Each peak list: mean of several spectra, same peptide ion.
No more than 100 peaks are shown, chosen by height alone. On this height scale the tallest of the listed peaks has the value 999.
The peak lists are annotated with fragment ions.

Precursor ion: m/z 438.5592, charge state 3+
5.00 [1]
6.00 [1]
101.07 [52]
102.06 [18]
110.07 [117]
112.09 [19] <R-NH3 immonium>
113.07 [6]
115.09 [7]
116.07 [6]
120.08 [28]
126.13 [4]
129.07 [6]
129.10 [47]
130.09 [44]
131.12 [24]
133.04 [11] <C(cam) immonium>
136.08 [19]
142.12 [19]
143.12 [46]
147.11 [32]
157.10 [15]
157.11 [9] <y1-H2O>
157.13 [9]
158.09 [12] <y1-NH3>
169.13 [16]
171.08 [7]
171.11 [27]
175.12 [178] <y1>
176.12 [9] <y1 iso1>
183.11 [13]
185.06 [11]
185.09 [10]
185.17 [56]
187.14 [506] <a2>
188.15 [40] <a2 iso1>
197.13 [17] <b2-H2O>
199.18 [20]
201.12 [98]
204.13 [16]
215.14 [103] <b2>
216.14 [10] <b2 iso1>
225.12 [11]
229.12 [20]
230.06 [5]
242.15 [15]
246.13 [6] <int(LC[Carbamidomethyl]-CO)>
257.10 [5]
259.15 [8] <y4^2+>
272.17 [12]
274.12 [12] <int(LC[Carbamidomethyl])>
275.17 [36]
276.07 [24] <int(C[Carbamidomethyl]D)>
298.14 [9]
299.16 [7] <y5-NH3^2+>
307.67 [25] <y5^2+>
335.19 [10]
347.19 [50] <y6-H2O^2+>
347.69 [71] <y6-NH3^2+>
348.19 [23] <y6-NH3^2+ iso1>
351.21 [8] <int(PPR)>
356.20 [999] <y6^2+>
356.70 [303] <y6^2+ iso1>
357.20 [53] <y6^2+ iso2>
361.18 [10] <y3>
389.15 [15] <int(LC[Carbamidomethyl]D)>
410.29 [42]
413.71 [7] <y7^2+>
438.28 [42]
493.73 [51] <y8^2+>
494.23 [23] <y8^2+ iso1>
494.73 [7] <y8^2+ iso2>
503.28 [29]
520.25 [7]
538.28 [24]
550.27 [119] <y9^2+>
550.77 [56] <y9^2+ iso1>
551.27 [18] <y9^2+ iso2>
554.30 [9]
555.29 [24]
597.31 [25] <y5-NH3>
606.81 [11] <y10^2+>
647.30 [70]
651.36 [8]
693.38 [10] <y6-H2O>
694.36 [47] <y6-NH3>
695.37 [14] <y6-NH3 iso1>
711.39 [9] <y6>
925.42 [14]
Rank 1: TLLC[Carbamidomethyl]DPPRADR
Match confidence: almost certain, 99%
Calculated monoisotopic mass: 1312.6558 Da | Explained intensity: 72% | Cleavages seen: 9 of 10 | Species: Escherichia coli

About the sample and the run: Derived from Escherichia coli. The fragments were produced by HCD.